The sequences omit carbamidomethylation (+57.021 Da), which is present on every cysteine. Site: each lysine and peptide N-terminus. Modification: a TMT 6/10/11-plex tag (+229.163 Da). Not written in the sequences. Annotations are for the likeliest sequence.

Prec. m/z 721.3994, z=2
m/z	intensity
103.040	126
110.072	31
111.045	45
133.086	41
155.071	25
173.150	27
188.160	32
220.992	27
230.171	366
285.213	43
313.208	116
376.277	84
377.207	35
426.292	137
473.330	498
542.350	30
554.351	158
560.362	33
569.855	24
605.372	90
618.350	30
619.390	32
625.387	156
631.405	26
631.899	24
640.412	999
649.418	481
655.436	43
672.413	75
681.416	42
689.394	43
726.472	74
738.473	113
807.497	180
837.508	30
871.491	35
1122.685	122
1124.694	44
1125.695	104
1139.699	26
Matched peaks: 376.277 is y1+ | 473.330 is y2+ | 377.207 is b1+ | 618.350 is b3+ | 689.394 is b4+ | 542.350 is y3-H3PO4+ | 655.436 is y4-H3PO4+ | 726.472 is y5-H3PO4+ | 426.292 is b2-CH4SO+ | 554.351 is b3-CH4SO+ | 625.387 is b4-CH4SO+ | 738.473 is b5-CH4SO+ | 871.491 is b6-H3PO4+ | 672.413 is precursor-H3PO4++ | 230.171 is tag ion
Shortlist:
- M[Oxidation]LQAIS[Phospho]PK (confidence 0.60)
- M[Oxidation]LQALS[Phospho]PK (confidence 0.35)
Observed mass: 1440.784 Da

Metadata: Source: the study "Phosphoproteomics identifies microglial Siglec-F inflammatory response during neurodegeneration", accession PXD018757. Organism of origin: Mus musculus. The sample: method: TMT labelled, phosphopeptide enrichment, LC-MS/MS. Digestion enzyme: trypsin. Which fragmentation method? HCD.